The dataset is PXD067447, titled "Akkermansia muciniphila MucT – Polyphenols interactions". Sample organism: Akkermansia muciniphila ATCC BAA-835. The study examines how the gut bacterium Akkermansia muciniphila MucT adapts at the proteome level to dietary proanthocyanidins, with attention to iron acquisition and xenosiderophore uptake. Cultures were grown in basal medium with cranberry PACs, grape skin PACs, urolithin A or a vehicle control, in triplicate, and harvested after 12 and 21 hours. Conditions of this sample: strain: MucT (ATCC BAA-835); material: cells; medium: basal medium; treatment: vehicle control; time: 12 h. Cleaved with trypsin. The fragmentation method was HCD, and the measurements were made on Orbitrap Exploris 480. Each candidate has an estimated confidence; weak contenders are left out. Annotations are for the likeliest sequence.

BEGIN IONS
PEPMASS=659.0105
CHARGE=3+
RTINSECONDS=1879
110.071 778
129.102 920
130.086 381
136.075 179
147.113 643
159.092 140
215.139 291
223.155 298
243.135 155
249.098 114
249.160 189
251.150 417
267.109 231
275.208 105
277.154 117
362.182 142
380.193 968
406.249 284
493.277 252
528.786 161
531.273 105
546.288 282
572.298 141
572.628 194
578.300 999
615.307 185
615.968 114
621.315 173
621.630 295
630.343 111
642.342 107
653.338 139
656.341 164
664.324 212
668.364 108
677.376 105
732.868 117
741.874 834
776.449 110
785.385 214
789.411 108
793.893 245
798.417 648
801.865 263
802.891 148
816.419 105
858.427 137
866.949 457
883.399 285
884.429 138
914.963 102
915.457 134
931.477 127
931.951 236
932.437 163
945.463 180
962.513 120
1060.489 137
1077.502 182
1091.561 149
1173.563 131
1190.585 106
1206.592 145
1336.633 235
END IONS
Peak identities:
- 147.113: y1
- 275.208: y2
- 406.249: y3
- 677.376: y5
- 776.449: y6
- 1091.561: y8
- 546.288: y8++
- 1206.592: y9
- 741.874: y11++
- 798.417: y12++
- 866.949: y13++
- 578.300: y13+++
- 931.477: y14++
- 621.315: y14+++
- 243.135: b2
- 380.193: b3
- 493.277: b4
- 656.341: b5
- 785.385: b12++
- 914.963: b14++
- 129.102: y1-H2O
- 130.086: y1-NH3
- 732.868: y11-H2O++
- 789.411: y12-H2O++
- 858.427: y13-NH3++
- 362.182: b3-H2O
- 215.139: a2
- 653.338: precursor-NH3+++
- 223.155: int HL-CO
- 249.098: int EH-H2O
- 249.160: int LY-CO
- 251.150: int HL
- 267.109: int EH
- 277.154: int LY
- 531.273: int RDMK
- 110.071: imm H
- 136.075: imm Y
- 159.092: imm W
- 915.457: b14++ isotope
Sequences that fit:
#1 IEHLYLDEWVRDMKK	secure, 99%
Modified residues: none
Elemental formula: C90H139N23O25S
Calculated mass: 1974.0033 Da
Precursor error: +3.2 ppm
Explained intensity: 73%
Protein match: GDP-mannose 4,6-dehydratase (gmd, B2URI9)
Neutral mass: 1974.010 Da